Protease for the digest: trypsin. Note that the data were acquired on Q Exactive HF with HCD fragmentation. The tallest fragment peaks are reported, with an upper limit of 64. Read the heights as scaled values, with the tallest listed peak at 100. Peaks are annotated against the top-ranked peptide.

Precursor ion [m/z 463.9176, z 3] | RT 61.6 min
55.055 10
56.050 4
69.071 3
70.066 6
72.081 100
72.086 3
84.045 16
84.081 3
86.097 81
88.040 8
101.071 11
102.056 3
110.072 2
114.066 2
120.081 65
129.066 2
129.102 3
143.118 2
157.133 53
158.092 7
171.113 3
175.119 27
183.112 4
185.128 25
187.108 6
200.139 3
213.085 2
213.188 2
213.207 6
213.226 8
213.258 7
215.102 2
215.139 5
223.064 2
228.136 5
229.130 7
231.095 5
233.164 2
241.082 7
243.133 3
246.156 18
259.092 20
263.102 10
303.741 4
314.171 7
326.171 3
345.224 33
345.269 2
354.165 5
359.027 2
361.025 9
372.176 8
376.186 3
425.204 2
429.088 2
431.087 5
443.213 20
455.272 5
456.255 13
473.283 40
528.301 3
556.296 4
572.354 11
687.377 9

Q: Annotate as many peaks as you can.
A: 175.119 y1, 246.156 y2, 345.224 y3, 473.283 y4, 572.354 y5, 687.377 y6, 185.128 b2, 314.171 b3, 443.213 b4, 556.296 b5, 158.092 y1-NH3, 229.130 y2-NH3, 455.272 y4-H2O, 456.255 y4-NH3, 425.204 b4-H2O, 157.133 a2, 528.301 a5, 143.118 int. VA-CO, 171.113 int. VA, 187.108 int. DV-CO, 200.139 int. VQ-CO, 215.102 int. DV, 215.139 int. IE-CO, 228.136 int. VQ, 241.082 int. EE-H2O, 243.133 int. IE, 259.092 int. EE, 263.102 int. FD, 354.165 int. IEE-H2O, 372.176 int. IEE, 376.186 int. IFD, 72.081 immonium V, 84.045 immonium E-H2O, 86.097 immonium L/I, 88.040 immonium D, 101.071 immonium Q, 102.056 immonium E, 120.081 immonium F

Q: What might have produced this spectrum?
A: AIEEIFDVQVAR (firm, 99%)

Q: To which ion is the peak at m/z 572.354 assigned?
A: m/z 572.354 represents y5, namely the last 5 residues (VQVAR), charge 1+.

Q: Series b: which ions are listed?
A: b2, b3, b4 and b5.